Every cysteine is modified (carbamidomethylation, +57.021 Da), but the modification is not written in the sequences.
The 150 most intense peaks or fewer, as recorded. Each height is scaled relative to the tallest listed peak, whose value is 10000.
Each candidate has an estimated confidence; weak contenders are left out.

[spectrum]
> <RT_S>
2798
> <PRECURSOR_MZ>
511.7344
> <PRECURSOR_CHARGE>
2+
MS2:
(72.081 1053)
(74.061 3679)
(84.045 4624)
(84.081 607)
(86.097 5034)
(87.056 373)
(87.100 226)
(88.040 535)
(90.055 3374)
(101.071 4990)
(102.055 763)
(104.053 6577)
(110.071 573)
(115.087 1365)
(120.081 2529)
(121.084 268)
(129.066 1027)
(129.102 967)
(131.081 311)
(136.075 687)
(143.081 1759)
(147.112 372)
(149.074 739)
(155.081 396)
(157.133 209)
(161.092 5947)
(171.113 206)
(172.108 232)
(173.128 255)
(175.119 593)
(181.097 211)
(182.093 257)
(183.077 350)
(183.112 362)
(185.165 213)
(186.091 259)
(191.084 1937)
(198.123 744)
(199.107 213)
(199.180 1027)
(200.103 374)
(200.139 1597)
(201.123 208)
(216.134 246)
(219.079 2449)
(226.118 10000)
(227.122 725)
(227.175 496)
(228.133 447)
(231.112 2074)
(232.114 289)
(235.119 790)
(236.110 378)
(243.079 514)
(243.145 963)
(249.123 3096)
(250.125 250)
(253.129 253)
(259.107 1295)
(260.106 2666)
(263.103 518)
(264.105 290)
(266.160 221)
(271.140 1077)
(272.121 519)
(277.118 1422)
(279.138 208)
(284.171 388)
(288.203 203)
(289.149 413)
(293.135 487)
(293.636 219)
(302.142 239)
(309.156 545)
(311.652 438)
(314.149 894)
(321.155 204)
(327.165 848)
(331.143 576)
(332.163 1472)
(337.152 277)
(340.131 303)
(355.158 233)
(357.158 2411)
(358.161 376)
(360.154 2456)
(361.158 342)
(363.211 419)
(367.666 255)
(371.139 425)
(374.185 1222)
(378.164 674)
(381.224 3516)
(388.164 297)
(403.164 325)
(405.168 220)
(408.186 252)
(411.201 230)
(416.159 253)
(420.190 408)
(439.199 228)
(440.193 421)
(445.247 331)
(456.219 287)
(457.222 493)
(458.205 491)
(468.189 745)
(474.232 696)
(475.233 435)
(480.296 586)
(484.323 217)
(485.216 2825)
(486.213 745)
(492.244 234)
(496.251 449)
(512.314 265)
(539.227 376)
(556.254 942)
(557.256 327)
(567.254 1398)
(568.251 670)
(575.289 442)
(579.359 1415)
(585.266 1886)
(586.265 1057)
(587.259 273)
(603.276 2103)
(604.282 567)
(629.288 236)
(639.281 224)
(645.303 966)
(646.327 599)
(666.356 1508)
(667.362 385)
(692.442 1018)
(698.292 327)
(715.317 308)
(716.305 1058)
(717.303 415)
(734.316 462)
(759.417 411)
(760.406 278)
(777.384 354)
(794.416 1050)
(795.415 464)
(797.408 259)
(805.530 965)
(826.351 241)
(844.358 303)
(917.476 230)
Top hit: EFTPQMQAA, 99%
Modifications: none | Molecular formula: C44H67N11O15S | Calculated mass: 1021.4539 Da | Explained intensity: 46% | Bond coverage: 6 of 8 | Organism: Homo sapiens
Assigned peaks: imm M = 104.053 | y2 = 161.092 | imm Q = 101.071 | imm E-H2O = 84.045 | imm T = 74.061 | y1 = 90.055 | a2 = 249.123 | PQMQ internal = 485.216 | imm F = 120.081 | b3-H2O = 360.154 | PQM internal = 357.158 | b5 = 603.276 | b5-H2O = 585.266 | y2-H2O = 143.081 | b2 = 277.118 | b2-H2O = 259.107 | y3-H2O = 271.140 | b6-H2O = 716.305 | b5-H2O 13C = 586.265 | y6 = 645.303 | PQMQA internal = 556.254 | TPQ internal = 327.165 | a1 = 102.055 | FTPQ internal = 474.232 | b3 = 378.164 | MQA internal = 331.143 | b5 13C = 604.282 | TPQ-H2O internal = 309.156 | y3-NH3 = 272.121 | TPQM internal = 458.205 | b6 = 734.316 | FTPQ internal 13C = 475.233 | b6-H2O 13C = 717.303 | y3 = 289.149 | y4 = 420.190 | PQM internal 13C = 358.161 | b3-H2O 13C = 361.158 | PQMQA internal 13C = 557.256 | y4-NH3 = 403.164 | b7-H2O = 844.358 | QMQ internal = 388.164 | imm F 13C = 121.084 | a2 13C = 250.125

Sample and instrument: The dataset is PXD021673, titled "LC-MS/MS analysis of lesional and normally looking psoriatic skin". The sample was prepared from Homo sapiens. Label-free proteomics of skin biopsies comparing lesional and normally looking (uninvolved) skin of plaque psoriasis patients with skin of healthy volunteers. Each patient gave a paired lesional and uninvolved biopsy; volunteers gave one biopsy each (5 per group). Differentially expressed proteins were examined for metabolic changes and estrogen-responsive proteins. Sample conditions: material: healthy skin; clinical group: healthy volunteer. Proteolysis: trypsin. MS/MS on Q Exactive, fragmentation by HCD.